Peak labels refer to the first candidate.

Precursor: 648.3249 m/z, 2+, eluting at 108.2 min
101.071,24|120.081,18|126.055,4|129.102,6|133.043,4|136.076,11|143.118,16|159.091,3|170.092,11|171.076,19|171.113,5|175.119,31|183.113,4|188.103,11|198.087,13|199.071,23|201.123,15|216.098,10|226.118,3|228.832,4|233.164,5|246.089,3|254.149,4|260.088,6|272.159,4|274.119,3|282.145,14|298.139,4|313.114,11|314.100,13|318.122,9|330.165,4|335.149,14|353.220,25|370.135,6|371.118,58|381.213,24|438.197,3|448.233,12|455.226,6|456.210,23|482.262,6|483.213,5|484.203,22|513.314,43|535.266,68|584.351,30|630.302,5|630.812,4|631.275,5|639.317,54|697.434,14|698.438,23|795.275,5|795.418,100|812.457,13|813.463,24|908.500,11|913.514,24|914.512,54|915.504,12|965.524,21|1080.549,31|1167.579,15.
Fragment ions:
101.071	a1+
120.081	immonium F
133.043	immonium C(cam)
143.118	internal-GL-CO
171.113	internal-GL
175.119	y1+
183.113	internal-LS-H2O
188.103	a2+
198.087	b2-H2O+
199.071	b2-NH3+
201.123	internal-LS
216.098	b2+
260.088	internal-SDG
313.114	b3-H2O+
314.100	b3-NH3+
318.122	y2-NH3+
335.149	y2+
370.135	b4-H2O+
371.118	b4-NH3+
448.233	y3+
483.213	b5-H2O+
484.203	b5-NH3+
535.266	y4+
631.275	b6-NH3+
639.317	prec-H2O++
795.418	y6+
908.500	y7+
965.524	y8+
1080.549	y9+
1167.579	y10+
Proposed sequence: QSDGLFLSIC[+57.0215]R (confidence 99%)
PTMs: carbamidomethylation on C10 | Chemical formula: C55H90N16O18S | Calculated mass: 1294.6340 Da | Mass error: +1.0 ppm | From protein: Probable isocitrate dehydrogenase [NAD] subunit alpha, mitochondrial (idha-1, Q93714) | Organism: Caenorhabditis elegans | Order not shown by the fragments: F6-L7

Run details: The analysed material came from Caenorhabditis elegans. The sample: material: whole animals, neuronal proteins labelled by TurboID; genotype: pan-neuronal pkc-1(A160E) gain of function; pan-neuronal TurboID; time: young adult; extract: streptavidin-enriched proteins, total peptides. The sample was digested using trypsin. Acquired on Q Exactive HF with HCD.